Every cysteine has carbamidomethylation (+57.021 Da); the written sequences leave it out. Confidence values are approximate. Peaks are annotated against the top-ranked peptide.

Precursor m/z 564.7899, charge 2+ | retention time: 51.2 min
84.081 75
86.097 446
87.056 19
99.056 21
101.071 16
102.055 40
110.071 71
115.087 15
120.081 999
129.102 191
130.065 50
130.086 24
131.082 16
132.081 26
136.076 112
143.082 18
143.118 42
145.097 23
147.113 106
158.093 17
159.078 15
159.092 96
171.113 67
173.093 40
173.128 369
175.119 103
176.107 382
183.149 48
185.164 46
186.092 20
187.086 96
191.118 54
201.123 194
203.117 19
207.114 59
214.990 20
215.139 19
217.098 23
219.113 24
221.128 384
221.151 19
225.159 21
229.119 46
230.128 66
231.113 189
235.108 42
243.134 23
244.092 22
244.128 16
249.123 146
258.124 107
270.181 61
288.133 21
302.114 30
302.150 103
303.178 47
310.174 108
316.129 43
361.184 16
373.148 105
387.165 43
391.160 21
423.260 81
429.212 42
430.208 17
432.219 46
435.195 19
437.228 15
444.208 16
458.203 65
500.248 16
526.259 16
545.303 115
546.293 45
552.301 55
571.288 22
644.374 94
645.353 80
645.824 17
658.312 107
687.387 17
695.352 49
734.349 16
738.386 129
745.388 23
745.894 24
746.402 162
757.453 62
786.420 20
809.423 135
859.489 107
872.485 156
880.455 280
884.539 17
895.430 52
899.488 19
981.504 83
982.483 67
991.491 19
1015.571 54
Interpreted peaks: 84.081 is immonium K-17; 86.097 is immonium L/I; 102.055 is immonium E; 115.087 is internal AA-28; 120.081 is immonium F; 129.102 is y1-18; 130.086 is y1-17; 136.076 is immonium Y; 143.082 is internal AA; 145.097 is internal TA-28; 147.113 is y1; 159.092 is immonium W; 173.093 is internal TA; 215.139 is internal EL-28; 221.128 is a2; 230.128 is internal AW-28; 231.113 is b2-18; 243.134 is internal EL; 244.128 is internal TAA; 249.123 is b2; 258.124 is internal AW; 288.133 is internal WE-28; 302.150 is b3-18; 310.174 is y2; 316.129 is internal WE; 361.184 is y5-17(2+); 387.165 is internal AWE; 423.260 is y3; 429.212 is internal WEL; 430.208 is internal TAAW; 432.219 is y7-17(2+); 458.203 is internal AAWE; 500.248 is internal AWEL; 552.301 is y4; 738.386 is y5; 809.423 is y6; 880.455 is y7; 981.504 is y8
Matches: {"FTAAWELYK": "99%"}
Theoretical neutral mass: 1127.5651 Da
Mass error: +0.1 ppm
Share of listed intensity explained: 55%
Backbone bonds with an ion: 8 of 8
Precursor neutral mass: 1127.565 Da

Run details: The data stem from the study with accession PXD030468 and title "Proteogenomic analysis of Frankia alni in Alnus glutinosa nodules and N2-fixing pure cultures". Protease used: trypsin. The mass spectrometer used for acquisition was Q Exactive HF.